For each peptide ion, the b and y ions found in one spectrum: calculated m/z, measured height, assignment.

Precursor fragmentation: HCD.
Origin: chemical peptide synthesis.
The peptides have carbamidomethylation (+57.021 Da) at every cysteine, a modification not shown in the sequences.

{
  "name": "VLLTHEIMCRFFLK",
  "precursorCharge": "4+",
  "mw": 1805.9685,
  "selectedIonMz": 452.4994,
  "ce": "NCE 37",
  "data": [[147.113,100,"y1+"],[213.160,33,"b2+"],[260.197,30,"y2+"],[407.265,14,"y3+"],[460.902,49,"y10+++"],[494.585,20,"y11+++"],[501.257,13,"y7++"],[554.334,4,"y4+"],[557.799,18,"y8++"],[622.320,48,"y9++"],[690.849,57,"y10++"],[693.393,4,"b6+"],[710.435,9,"y5+"],[741.373,32,"y11++"],[797.915,4,"y12++"],[870.465,35,"y6+"],[1001.506,68,"y7+"],[1097.548,29,"b9+"],[1114.590,64,"y8+"],[1243.633,75,"y9+"]]
}

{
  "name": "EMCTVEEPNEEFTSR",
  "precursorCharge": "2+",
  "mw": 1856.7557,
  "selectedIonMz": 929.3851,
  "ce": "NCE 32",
  "data": [[175.119,5,"y1+"],[261.090,8,"b2+"],[262.151,5,"y2+"],[363.199,8,"y3+"],[421.121,9,"b3+"],[510.267,10,"y4+"],[522.169,5,"b4+"],[621.237,2,"b5+"],[639.310,9,"y5+"],[750.280,2,"b6+"],[768.352,2,"y6+"],[879.322,1,"b7+"],[882.395,3,"y7+"],[979.448,100,"y8+"],[1108.491,38,"y9+"],[1237.533,68,"y10+"],[1336.602,19,"y11+"],[1437.649,17,"y12+"],[1597.680,4,"y13+"]]
}

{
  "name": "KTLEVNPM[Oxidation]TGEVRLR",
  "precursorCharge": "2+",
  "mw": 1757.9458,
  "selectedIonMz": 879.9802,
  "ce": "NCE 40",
  "data": [[175.119,100,"y1+"],[230.150,18,"b2+"],[288.203,19,"y2+"],[472.277,21,"b4+"],[537.790,10,"y9++"],[571.345,24,"b5+"],[685.388,12,"b6+"],[729.437,23,"y6+"],[830.484,16,"y7+"]]
}